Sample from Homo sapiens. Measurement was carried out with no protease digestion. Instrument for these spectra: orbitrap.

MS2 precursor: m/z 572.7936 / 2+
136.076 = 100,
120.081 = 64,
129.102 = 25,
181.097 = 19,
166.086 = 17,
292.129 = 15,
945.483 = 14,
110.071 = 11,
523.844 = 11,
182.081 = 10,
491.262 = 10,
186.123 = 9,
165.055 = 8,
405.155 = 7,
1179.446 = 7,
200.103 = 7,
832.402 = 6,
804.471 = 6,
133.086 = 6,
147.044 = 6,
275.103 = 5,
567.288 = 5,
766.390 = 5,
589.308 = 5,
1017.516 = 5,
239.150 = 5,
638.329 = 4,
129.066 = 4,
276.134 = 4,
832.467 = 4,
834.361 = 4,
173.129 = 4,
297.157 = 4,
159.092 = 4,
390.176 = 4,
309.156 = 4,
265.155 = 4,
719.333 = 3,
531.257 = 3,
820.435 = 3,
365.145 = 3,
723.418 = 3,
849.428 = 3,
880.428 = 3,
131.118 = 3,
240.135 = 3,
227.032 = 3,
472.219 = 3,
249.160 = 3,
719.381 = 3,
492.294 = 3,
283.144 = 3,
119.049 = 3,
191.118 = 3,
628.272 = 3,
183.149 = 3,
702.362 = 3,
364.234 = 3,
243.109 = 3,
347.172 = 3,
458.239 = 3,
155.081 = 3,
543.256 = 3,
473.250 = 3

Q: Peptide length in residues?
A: 9 residues.

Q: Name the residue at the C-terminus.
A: Phenylalanine, i.e. F.

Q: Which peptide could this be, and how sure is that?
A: YQKAFQNVF, probability 0.99

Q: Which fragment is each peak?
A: 120.081 [imm(F)], 136.076 [imm(Y)], 166.086 [y1], 243.109 [int. QN], 265.155 [y2], 275.103 [b2-NH3], 276.134 [int. FQ], 292.129 [b2], 347.172 [int. AFQ], 390.176 [int. FQN], 473.250 [b4-H2O], 491.262 [b4], 638.329 [b5], 766.390 [b6], 880.428 [b7]

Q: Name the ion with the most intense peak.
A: m/z 136.076 corresponds to imm(Y), i.e. the immonium ion of tyrosine.

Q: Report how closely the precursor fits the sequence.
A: Computed m/z 572.7929, giving +1.2 ppm error.

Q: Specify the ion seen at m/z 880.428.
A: You are looking at b7 at m/z 880.428, which corresponds to the first 7 residues (YQKAFQN), charge 1+.

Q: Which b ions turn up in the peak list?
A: b2, b4, b5, b6 and b7.